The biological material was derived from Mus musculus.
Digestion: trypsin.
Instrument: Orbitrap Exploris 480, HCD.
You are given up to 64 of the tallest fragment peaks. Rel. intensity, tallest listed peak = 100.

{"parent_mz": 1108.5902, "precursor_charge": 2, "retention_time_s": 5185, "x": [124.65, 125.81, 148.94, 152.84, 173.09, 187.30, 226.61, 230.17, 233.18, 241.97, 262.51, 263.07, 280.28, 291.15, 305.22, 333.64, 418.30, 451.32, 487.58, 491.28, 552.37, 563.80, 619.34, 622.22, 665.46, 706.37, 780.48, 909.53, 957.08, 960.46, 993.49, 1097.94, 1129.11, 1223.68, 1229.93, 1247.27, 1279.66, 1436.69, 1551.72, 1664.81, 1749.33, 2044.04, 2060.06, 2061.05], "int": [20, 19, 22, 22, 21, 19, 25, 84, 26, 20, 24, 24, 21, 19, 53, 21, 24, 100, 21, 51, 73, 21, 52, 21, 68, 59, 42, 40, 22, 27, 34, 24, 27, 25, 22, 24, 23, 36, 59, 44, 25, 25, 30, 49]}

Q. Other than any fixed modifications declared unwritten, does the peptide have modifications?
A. Yes, list a TMTpro tag on the N-terminus and a TMTpro tag on K15.

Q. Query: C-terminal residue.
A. K, lysine.

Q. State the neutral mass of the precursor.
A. Using (m/z − 1.00728) × 2, the mass is 2215.166 Da.

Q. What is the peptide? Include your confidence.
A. (tmtpro)-GEQSTGENSLEDLTK(tmtpro)
Conf.: 99%
Runners-up: none

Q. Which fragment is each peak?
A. whole tag 305.22, y1 451.32, b2 491.28, y2 552.37, b3 619.34, y3 665.46, b4 706.37, y4 780.48, y5 909.53, b7 993.49, y8 1223.68, b11 1436.69, b12 1551.72, b13 1664.81

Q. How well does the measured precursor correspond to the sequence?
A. The expected m/z is 1108.5805, making the error +8.7 ppm.